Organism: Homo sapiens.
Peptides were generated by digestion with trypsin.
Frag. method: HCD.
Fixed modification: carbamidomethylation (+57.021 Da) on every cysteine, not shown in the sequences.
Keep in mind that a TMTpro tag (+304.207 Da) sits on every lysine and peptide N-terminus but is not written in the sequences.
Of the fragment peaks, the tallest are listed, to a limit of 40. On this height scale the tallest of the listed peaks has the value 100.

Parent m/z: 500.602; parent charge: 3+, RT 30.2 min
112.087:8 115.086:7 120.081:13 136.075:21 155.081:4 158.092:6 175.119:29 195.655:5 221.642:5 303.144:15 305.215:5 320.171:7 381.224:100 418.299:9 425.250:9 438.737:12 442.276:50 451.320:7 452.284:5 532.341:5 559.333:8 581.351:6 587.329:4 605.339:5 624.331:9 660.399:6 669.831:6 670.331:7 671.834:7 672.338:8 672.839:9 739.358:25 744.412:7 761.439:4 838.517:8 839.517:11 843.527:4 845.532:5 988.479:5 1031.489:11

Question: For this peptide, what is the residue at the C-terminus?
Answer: Residue: arginine (R).

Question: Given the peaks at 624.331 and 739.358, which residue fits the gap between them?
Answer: The residue mass of aspartate (D) is 115.027, which matches the gap of 115.027.

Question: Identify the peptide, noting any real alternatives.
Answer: FGDDYRPGLR 0.99

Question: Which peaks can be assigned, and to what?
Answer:
| m/z | ion |
|---|---|
| 112.087 | immonium R-NH3 |
| 120.081 | immonium F |
| 136.075 | immonium Y |
| 155.081 | int(PG) |
| 158.092 | y1-NH3 |
| 175.119 | y1 |
| 221.642 | y4²⁺ |
| 305.215 | cleaved tag |
| 320.171 | int(YR) |
| 381.224 | y6²⁺ |
| 425.250 | y4-NH3 |
| 438.737 | y7²⁺ |
| 442.276 | y4 |
| 452.284 | b1 |
| 581.351 | y5-NH3 |
| 624.331 | b3 |
| 739.358 | b4 |
| 744.412 | y6-NH3 |
| 761.439 | y6 |
| 1031.489 | y9-NH3 |

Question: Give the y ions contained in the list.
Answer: y1, y4, y6 and y7.

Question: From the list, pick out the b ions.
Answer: b1, b3 and b4.

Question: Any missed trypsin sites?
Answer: Zero.